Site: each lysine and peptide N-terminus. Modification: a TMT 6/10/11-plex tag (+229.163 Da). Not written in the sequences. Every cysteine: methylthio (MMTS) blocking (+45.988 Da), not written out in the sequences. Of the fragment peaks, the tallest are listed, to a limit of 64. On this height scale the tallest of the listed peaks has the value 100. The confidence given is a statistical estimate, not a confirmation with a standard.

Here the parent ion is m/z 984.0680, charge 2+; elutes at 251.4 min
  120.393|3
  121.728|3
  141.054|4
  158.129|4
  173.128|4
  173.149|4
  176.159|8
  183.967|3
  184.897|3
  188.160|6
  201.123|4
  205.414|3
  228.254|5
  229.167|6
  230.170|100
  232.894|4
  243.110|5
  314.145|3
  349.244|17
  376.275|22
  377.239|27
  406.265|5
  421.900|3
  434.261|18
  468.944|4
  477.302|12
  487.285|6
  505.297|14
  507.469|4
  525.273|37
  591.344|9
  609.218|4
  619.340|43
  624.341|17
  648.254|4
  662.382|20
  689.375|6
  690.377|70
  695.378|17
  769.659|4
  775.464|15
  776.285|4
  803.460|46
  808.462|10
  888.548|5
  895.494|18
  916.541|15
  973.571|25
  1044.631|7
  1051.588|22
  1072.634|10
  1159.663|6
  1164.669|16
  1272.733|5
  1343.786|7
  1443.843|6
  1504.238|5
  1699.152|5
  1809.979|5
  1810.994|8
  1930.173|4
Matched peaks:
- 173.13: internal-SL-CO
- 201.12: internal-SL
- 230.17: cleaved tag
- 243.11: internal-GAN
- 314.15: internal-GANA
- 349.24: a1
- 376.28: y1
- 377.24: b1
- 406.27: a2
- 434.26: b2
- 477.30: a3
- 487.29: b3-H2O
- 505.30: b3
- 525.27: y2
- 591.34: a4
- 619.34: b4
- 624.34: y3
- 662.38: a5
- 690.38: b5
- 695.38: y4
- 775.46: a6
- 803.46: b6
- 808.46: y5
- 888.55: a7
- 895.49: y6
- 916.54: b7
- 973.57: b8
- 1051.59: y8
- 1072.63: b9
- 1159.66: b10
- 1164.67: y9
- 1343.79: b12
Best match: FGANAILGVSLAVCK
Certainty: 0.99
Modified residues: only the fixed ones; Calculated mass: 1966.1150 Da; Error: +3.3 ppm; Observed mass: 1966.121 Da

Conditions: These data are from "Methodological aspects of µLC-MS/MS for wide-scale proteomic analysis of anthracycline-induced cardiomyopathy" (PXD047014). This sample is of Oryctolagus cuniculus origin. Conditions of this sample: strain: New Zealand White; material: left ventricular myocardium; tmt channels: daunorubicin-treated and saline control, 3 animals each. The digestion used trypsin. Data were collected with HCD fragmentation on Q Exactive.